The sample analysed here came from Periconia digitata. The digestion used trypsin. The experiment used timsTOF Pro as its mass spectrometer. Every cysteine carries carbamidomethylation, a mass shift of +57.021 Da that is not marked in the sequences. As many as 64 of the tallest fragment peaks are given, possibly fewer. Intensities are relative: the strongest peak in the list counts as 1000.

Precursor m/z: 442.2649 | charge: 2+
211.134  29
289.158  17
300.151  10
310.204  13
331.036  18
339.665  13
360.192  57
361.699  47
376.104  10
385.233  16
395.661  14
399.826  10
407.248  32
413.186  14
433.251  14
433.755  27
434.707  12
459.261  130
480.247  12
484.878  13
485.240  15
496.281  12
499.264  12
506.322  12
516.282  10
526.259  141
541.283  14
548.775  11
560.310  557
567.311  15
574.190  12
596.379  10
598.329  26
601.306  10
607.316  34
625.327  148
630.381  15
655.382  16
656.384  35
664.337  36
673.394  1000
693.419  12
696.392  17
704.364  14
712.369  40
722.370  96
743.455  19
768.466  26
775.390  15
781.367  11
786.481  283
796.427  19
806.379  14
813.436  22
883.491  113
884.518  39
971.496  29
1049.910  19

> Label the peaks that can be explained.
289.16: y3, 360.19: y4, 459.26: y5, 560.31: y6, 673.39: y7, 786.48: y8, 655.38: y7-H2O, 768.47: y8-H2O, 385.23: y8-NH3(2+), 506.32: b5-H2O, 433.76: precursor-NH3(2+)

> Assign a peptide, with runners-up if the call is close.
1. PILTVAGGR, 0.99